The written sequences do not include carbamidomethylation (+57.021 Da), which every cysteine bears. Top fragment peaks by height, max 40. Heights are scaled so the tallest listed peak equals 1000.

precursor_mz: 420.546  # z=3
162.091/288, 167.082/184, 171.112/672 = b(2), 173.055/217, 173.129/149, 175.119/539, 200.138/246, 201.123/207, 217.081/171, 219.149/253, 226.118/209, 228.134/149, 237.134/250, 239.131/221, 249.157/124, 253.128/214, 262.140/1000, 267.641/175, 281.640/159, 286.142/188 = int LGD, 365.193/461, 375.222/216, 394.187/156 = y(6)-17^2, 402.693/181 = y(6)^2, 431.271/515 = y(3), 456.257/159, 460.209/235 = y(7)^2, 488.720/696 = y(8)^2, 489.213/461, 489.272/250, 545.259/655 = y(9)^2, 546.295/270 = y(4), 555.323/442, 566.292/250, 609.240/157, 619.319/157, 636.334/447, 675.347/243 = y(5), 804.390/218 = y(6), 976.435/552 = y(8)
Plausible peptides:
1. GLLGDEEDRQK (prob. 99%)
Modifications: none
Molecular formula: C51H86N16O21
Calculated monoisotopic mass: 1258.6153 Da
Share of listed intensity explained: 37%
Peptide ends: one end was not made by the enzyme

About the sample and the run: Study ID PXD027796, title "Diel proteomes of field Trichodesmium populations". Sample conditions: organism: Trichodesmium; material: colonies of mixed morphology; setting: open ocean surface, subtropical Atlantic; extract: SDS protein extract, tryptic digest. The protease used was trypsin. The experiment used Q Exactive HF as its mass spectrometer.